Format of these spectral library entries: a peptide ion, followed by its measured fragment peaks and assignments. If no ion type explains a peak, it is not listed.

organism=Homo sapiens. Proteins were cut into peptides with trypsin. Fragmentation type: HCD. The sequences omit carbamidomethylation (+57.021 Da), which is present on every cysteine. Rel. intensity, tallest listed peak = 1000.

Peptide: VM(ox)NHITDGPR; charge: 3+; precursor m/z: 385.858
110.071 ... 171 immonium H
112.087 ... 30 immonium R-NH3
127.087 ... 128 internal GP-CO
155.082 ... 51 internal GP
158.093 ... 51 y1-NH3
175.119 ... 249 y1
223.156 ... 75 internal HI-CO
224.114 ... 63 internal NH-CO
247.111 ... 58 b2
249.610 ... 32 b4(2+)
251.151 ... 74 internal HI
252.109 ... 125 internal NH
255.145 ... 75 y2-NH3
262.086 ... 25 internal M(ox)N
270.109 ... 35 internal DGP
272.172 ... 56 y2
312.167 ... 73 y3-NH3
329.193 ... 1000 y3
361.154 ... 27 b3
365.193 ... 31 internal NHI
398.209 ... 161 y7(2+)
399.144 ... 91 internal M(ox)NH
427.193 ... 34 y4-NH3
434.215 ... 92 b4-CH4SO
444.221 ... 180 y4
446.718 ... 35 y8-NH3(2+)
455.229 ... 46 y8(2+)
470.218 ... 165 a4
496.748 ... 89 y9-CH4SO(2+)
498.214 ... 118 b4
512.229 ... 26 internal M(ox)NHI
520.236 ... 56 y9-NH3(2+)
527.258 ... 33 y5-H2O
528.748 ... 70 y9(2+)
545.268 ... 583 y5
640.347 ... 38 y6-H2O
658.353 ... 322 y6
795.410 ... 85 y7
Conf.: 0.99

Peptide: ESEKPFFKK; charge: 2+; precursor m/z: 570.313
101.108 ... 29 immonium K
102.056 ... 71 a1
120.081 ... 42 immonium F
129.103 ... 1000 y1-H2O
130.087 ... 215 y1-NH3
147.114 ... 290 y1
189.089 ... 41 a2
199.072 ... 126 b2-H2O
217.083 ... 26 b2
245.130 ... 98 internal PF
275.209 ... 98 y2
276.172 ... 130 internal FK
328.112 ... 29 b3-H2O
392.202 ... 151 internal PFF
397.753 ... 23 y6(2+)
422.279 ... 81 y3
505.790 ... 78 y8(2+)
520.293 ... 119 internal KPFF
561.305 ... 563 prec-H2O(2+)
666.401 ... 419 y5
700.329 ... 32 b6-H2O
794.496 ... 31 y6
847.405 ... 87 b7-H2O
848.391 ... 40 b7-NH3
865.413 ... 35 b7
923.549 ... 65 y7
975.505 ... 38 b8-H2O
993.510 ... 72 b8
Conf.: 0.99

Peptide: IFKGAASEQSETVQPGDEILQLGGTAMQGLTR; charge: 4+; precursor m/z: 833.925
101.072 ... 357 immonium Q
102.055 ... 114 immonium E
104.053 ... 79 immonium M
120.081 ... 562 immonium F
127.087 ... 67 internal PG-CO
129.067 ... 80 internal GA
155.081 ... 101 internal PG
171.112 ... 65 internal LG
173.092 ... 58 internal TA
173.129 ... 152 internal TV-CO
175.119 ... 344 y1
183.113 ... 65 internal TV-H2O
187.144 ... 63 internal LT-CO
197.129 ... 104 internal LT-H2O
198.088 ... 86 internal QS-H2O
199.072 ... 92 internal SE-H2O
200.140 ... 62 internal VQ-CO
201.124 ... 129 internal TV
215.139 ... 80 internal LT
216.098 ... 104 internal QS
217.082 ... 109 internal SE
225.124 ... 69 internal EI-H2O
226.119 ... 81 internal QP
228.135 ... 94 internal VQ
233.165 ... 153 a2
242.150 ... 202 internal LQ
243.134 ... 60 internal EI
245.076 ... 83 internal DE
261.159 ... 72 b2
270.108 ... 383 internal PGD
276.168 ... 215 y2
300.119 ... 92 internal SET-H2O
302.096 ... 68 internal GDE
318.128 ... 82 internal SET
328.197 ... 60 internal KGAA
399.150 ... 582 internal PGDE
416.180 ... 59 internal ASEQ
446.273 ... 315 b4
512.236 ... 284 internal PGDEI
517.319 ... 82 b5
557.307 ... 69 y5-NH3
574.333 ... 286 y5
588.349 ... 62 b6
616.304 ... 84 b12-H2O(2+)
625.323 ... 180 internal PGDEIL
705.372 ... 444 y6
776.409 ... 334 y7
804.428 ... 77 b8
877.458 ... 113 y8
916.468 ... 71 y9-H2O
920.462 ... 61 y18-NH3(2+)
932.480 ... 115 b9
934.479 ... 347 y9
973.493 ... 219 y10-H2O
984.505 ... 85 y19-NH3(2+)
991.500 ... 1000 y10
1086.573 ... 94 y11-H2O
1104.587 ... 330 y11
1215.624 ... 85 y12-NH3
1231.597 ... 72 b12-H2O
1232.634 ... 162 y12
1345.725 ... 72 y13
1348.667 ... 63 b13
1476.733 ... 103 b14
Conf.: 0.99